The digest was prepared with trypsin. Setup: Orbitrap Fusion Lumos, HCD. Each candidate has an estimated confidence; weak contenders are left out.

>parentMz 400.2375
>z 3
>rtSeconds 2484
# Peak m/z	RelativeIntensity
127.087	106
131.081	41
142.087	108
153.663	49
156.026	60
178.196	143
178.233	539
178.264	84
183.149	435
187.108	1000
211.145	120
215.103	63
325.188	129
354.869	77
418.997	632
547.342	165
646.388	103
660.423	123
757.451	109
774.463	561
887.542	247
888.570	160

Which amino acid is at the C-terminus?
It is lysine (K).

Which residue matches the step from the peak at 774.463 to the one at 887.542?
Between the peaks lies a gap of 113.079, matching leucine or isoleucine (L/I), for which the residue mass is 113.084.

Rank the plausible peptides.
DVPLNLFRPK (high, 99%)

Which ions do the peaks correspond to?
int. PL-CO = 183.149, a2 = 187.108, int. PL = 211.145, b2 = 215.103, int. PLN = 325.188, y4 = 547.342, y5 = 660.423, y6 = 774.463, y7 = 887.542

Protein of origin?
Uncharacterized protein (I4F81_008550, A0ACC3C7R5, Pyropia yezoensis), residues 59 to 68 (other genes whose proteins hold it: 1).

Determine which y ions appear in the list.
y4, y5, y6 and y7.

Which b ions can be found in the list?
b2.